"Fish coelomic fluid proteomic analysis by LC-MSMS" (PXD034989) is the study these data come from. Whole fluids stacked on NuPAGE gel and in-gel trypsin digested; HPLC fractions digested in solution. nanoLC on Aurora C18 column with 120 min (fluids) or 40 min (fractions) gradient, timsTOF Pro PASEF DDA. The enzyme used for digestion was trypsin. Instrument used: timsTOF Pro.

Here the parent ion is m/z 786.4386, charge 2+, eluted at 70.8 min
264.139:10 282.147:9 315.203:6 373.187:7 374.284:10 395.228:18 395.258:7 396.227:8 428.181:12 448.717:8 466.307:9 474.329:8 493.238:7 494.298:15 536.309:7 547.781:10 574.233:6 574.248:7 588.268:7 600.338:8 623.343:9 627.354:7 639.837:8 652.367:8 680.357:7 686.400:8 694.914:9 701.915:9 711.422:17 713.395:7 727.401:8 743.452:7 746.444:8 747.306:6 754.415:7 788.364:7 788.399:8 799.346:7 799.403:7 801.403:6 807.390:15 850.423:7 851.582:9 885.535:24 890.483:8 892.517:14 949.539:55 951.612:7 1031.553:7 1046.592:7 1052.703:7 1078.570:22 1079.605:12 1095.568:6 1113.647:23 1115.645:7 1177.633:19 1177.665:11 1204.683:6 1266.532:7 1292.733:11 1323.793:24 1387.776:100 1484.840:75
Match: SPPLVEGSM(+15.99)ALTILK (weak, 50%); alternatively SPPLVEGSM(+15.99)ALTIIK (weak, 50%)
Observed mass: 1570.863 Da
Fragment ions (top candidate): 1387.78 y13, 1484.84 y14, 949.54 y9, 885.54 y9-64, 1323.79 y13-64, 1113.65 y11-64, 1078.57 y10, 395.23 b4, 494.30 b5, 892.52 y8, 1177.67 y11, 264.14 b3-18, 282.15 b3, 623.34 b6, 474.33 y4, 652.37 a7, 536.31 internal PPLVE, 680.36 b7